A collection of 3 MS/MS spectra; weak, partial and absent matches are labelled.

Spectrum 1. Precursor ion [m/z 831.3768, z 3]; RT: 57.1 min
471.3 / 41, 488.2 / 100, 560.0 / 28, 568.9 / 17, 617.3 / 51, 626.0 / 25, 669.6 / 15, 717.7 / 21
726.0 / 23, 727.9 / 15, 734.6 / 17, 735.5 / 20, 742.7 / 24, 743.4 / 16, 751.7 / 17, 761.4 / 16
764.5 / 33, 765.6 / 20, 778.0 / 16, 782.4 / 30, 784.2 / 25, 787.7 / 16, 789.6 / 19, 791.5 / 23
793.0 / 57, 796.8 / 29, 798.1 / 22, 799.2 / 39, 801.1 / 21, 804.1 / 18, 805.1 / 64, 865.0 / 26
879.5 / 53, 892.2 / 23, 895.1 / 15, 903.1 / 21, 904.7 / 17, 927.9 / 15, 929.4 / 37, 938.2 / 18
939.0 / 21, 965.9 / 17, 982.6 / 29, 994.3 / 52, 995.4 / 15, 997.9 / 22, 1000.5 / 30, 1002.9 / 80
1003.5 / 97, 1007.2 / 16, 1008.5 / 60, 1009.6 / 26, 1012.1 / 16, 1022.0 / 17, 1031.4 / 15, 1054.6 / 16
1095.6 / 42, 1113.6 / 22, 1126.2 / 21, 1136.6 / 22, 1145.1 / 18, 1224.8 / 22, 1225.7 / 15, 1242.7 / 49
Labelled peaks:
- y6, 488.2
- y7 +E, 617.3
- y8 +F, 764.5
- y9 +D, 879.5
- y10 +E, 1008.5
- y11²⁺ +Q, 568.9
- y13²⁺ +GG, 626.0
- b8, 1000.5
- b9 +L, 1113.6
- b10 +E, 1242.7
- b15²⁺, 865.0
- b17²⁺ +FE, 1002.9
- b21²⁺, 1145.1
- y6-NH3, 471.3
- b9-H2O, 1095.6
- y8 M+1, 765.6
- y10 M+1, 1009.6
Sequence: EIETYHNLLEGGQEDFES(-18.01)SGAGK
Posterior probability: 0.20
Also possible: EIETYHNLLEGGQEDFESS(-18.01)GAGK (0.20)
Localization is not certain.

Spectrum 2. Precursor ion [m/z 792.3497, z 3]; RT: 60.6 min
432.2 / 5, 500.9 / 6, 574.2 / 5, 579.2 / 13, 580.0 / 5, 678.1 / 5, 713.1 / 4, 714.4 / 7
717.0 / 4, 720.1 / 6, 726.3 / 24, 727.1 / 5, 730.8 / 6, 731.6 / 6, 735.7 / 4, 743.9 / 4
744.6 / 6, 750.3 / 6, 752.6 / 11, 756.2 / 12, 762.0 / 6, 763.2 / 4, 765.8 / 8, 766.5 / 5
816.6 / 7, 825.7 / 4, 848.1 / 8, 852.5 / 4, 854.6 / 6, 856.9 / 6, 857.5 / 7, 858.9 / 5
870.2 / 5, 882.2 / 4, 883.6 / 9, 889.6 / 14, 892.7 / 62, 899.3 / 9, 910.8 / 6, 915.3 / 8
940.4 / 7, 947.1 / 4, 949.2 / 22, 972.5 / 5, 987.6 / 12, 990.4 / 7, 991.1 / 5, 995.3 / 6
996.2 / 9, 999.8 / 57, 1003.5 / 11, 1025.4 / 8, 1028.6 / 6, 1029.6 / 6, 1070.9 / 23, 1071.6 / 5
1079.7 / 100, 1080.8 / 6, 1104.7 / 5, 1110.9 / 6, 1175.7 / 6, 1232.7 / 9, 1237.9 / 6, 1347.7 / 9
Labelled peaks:
- y4, 432.2
- y5 +F, 579.2
- y6 +F, 726.3
- y7 +Y, 889.6
- y8 +N, 1003.5
- y9 +T, 1104.7
- y10 +A, 1175.7
- y11 +G, 1232.7
- y12 +N(+0.98), 1347.7
- y15²⁺ +DHI, 856.9
- y16²⁺ +A, 892.7
- y17²⁺ +I, 949.2
- y18²⁺ +T, 999.8
- y19²⁺ +C(+57.02), 1079.7
- b8, 915.3
- b9 +I, 1028.6
- b14²⁺, 743.9
- b16²⁺ +YF, 899.3
- b17²⁺ +F, 972.5
- y15-H2O²⁺, 848.1
- y16-H2O²⁺, 883.6
- y19-H2O²⁺ or y19-NH3²⁺, 1070.9
- y6 M+1, 727.1
Sequence: GC(+57.02)C(+57.02)TIADHIN(+0.98)GATNYFFSPTK
Posterior probability: 0.95
Chemical formula: C103H151N27O34S2
Precursor mass error: -3.6 ppm
Share of listed intensity explained: 63%
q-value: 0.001
Stretches of unproven order: G1-C2, D7-H8, S18-K21

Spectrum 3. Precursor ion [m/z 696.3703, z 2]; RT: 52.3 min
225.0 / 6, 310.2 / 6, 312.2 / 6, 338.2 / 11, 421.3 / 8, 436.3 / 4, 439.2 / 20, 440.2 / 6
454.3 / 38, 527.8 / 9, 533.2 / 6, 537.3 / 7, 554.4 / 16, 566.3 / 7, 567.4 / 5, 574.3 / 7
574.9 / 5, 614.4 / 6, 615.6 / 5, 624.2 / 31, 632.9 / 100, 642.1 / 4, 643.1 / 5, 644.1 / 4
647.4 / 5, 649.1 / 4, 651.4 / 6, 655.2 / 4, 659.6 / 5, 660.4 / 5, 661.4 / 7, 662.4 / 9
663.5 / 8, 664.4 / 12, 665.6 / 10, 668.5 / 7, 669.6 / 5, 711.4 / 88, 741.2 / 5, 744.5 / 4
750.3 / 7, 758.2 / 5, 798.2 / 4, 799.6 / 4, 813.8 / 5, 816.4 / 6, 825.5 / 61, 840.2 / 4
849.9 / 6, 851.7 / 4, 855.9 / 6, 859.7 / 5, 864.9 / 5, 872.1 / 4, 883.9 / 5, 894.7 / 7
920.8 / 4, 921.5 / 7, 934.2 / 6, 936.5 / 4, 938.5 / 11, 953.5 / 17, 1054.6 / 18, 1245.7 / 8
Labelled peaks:
- y4, 454.3
- y5 +C(+57.02), 614.4
- y6 +P, 711.4
- y7 +N, 825.5
- y8 +Q, 953.5
- y9 +T, 1054.6
- y9²⁺, 527.8
- y11²⁺ +PI, 632.9
- b2 +(+27.99)-VP, 225.0
- b3 +I, 338.2
- b4 +T, 439.2
- b8, 938.5
- b11 +PPL, 1245.7
- y4-H2O, 436.3
- y8-NH3, 936.5
- b4-H2O, 421.3
- b6-NH3, 664.4
- b8-NH3, 921.5
- a3, 310.2
- b4 M+1, 440.2
Sequence: (+27.99)-VPITQNPC(+57.02)PPLK
Posterior probability: 0.85
Chemical formula: C62H102N16O18S
Precursor mass error: -1.3 ppm
Share of listed intensity explained: 61%
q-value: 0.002
Stretches of unproven order: P9-L11

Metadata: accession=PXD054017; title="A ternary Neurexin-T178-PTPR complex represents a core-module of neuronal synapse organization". Species in the dataset: Mus musculus and Rattus norvegicus. Sample details: material: brain membrane fraction; treatment: control IgG affinity purification; method: Orbitrap Elite, CID top10. Proteins were proteolysed with trypsin. The spectra were recorded with CID fragmentation. Fragments were measured at unit resolution, so match them within 0.5 m/z.